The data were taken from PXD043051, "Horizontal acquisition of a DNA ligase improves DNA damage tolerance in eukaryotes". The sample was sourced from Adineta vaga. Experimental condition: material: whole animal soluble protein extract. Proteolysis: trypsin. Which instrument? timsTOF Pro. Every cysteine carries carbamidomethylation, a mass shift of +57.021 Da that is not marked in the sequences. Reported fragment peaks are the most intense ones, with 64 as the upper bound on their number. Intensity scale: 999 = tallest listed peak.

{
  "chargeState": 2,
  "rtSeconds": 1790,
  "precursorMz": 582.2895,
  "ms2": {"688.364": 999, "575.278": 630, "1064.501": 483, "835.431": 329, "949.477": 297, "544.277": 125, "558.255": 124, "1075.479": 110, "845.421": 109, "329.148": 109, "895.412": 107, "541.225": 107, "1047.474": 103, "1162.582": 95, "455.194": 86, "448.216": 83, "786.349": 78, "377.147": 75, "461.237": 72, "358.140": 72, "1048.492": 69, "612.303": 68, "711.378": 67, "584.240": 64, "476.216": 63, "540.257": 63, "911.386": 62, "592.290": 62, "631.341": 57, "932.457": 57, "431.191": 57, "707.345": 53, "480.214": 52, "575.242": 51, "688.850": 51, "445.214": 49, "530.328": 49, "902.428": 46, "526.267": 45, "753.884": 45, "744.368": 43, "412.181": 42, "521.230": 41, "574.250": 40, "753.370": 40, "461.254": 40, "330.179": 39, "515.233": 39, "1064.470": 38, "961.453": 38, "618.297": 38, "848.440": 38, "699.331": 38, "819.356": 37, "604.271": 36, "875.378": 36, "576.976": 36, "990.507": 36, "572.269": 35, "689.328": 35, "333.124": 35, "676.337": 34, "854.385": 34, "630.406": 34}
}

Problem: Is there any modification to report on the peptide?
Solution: No modification to report.

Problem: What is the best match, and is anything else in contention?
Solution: VDNFLNNEAK
How sure: confident
Close rivals: nothing close

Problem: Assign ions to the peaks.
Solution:
688.364 → y6
575.278 → y5
1064.501 → y9
835.431 → y7
949.477 → y8
558.255 → y5-NH3
329.148 → b3
1047.474 → y9-NH3
377.147 → int. DNF
461.237 → y4
358.140 → int. NNE
476.216 → b4
932.457 → y8-NH3
572.269 → b5-NH3